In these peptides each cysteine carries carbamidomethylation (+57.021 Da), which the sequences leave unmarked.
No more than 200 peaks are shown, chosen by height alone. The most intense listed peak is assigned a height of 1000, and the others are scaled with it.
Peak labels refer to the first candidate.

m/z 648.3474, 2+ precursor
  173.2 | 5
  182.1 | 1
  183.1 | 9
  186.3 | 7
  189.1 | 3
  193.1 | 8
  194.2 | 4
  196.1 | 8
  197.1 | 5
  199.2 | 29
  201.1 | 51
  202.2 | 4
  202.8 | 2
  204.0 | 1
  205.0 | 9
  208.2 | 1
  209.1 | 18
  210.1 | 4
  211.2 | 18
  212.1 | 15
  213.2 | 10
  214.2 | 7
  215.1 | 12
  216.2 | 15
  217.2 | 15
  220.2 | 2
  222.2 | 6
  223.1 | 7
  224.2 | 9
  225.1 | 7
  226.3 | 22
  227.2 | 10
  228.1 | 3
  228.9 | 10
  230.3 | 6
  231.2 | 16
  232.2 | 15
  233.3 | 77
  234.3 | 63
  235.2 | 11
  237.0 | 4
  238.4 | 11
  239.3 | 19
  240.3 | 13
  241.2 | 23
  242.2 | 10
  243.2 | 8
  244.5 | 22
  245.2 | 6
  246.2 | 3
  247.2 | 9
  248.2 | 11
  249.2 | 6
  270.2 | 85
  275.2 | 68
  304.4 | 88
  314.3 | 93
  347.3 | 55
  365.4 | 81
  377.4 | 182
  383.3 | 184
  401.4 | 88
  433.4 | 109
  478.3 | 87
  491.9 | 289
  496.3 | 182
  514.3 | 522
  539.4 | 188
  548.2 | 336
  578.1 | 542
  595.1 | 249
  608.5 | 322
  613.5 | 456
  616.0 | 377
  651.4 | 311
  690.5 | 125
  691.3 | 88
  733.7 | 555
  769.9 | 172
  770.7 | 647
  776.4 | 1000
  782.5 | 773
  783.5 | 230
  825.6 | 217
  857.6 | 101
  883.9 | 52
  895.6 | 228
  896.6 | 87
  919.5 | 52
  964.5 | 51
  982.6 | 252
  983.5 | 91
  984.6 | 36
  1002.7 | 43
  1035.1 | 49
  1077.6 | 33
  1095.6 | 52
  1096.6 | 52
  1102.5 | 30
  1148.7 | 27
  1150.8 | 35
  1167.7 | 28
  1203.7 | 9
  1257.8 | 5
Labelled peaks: 201.1: b2, 314.3: b3, 377.4: y3, 383.3: b4-H2O, 401.4: b4, 491.9: y8++, 496.3: y4-H2O or b5-H2O, 514.3: y4, 539.4: y9-H2O++, 548.2: y9++, 651.4: y5, 782.5: y6, 783.5: y6 iso1, 895.6: y7, 896.6: y7 iso1, 919.5: b8, 964.5: y8-H2O, 982.6: y8, 983.5: y8 iso1, 1002.7: b9-H2O, 1077.6: y9-H2O, 1095.6: y9
Call: SLLSLMHHTTR
Reliability: almost certain
Calculated monoisotopic mass: 1294.6816 Da; Precursor mass error: -1.0 ppm; Intensity explained: 40%; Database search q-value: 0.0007; Residues the ladder does not order: S1-L2, T9-R11

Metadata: For digestion, trypsin was used. The measurements were made on LTQ Orbitrap Velos. Fragment m/z values are accurate only to about 0.5.